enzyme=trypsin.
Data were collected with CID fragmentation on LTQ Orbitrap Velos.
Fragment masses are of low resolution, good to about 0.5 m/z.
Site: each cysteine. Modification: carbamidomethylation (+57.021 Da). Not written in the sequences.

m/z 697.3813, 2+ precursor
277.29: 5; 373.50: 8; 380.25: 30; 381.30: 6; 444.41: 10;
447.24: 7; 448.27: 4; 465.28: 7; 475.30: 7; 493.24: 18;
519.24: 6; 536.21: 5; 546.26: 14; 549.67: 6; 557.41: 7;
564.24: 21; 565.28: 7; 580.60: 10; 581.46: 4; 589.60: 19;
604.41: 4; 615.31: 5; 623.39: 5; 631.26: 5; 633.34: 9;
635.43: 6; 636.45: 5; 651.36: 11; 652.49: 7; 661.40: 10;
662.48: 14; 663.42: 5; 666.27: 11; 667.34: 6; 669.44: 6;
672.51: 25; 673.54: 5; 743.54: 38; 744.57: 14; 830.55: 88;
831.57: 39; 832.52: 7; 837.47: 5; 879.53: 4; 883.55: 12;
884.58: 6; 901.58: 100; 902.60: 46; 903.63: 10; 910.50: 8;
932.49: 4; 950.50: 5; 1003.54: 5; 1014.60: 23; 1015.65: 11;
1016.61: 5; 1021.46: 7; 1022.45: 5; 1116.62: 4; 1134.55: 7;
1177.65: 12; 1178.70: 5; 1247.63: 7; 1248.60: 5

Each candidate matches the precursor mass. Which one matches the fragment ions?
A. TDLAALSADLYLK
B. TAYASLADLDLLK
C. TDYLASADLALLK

Answer: C (TDYLASADLALLK). The b and y ion matches total 8 for A, 4 for B and 19 for C.

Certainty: 0.99
Fragment annotation: 901.58 = y9+, 830.55 = y8+, 902.60 = y9+ iso1, 831.57 = y8+ iso1, 743.54 = y7+, 380.25 = b3+, 672.51 = y6+, 1014.60 = y10+, 564.24 = b5+, 589.60 = y11++, 493.24 = b4+, 744.57 = y7+ iso1, 546.26 = b5-H2O+, 883.55 = y9-H2O+, 1177.65 = y11+, 1015.65 = y10+ iso1, 651.36 = b6+, 444.41 = y4+, 580.60 = y11-H2O++, 633.34 = b6-H2O+, 373.50 = y3+, 565.28 = b5+ iso1, 557.41 = y5+, 1021.46 = b10+, 475.30 = b4-H2O+, 1134.55 = b11+, 1247.63 = b12+, 465.28 = a4+, 381.30 = b3+ iso1, 673.54 = y6+ iso1, 1178.70 = y11+ iso1, 837.47 = b8+, 1003.54 = b10-H2O+, 1022.45 = b10+ iso1, 1248.60 = b12+ iso1, 623.39 = a6+, 950.50 = b9+, 1116.62 = b11-H2O+, 932.49 = b9-H2O+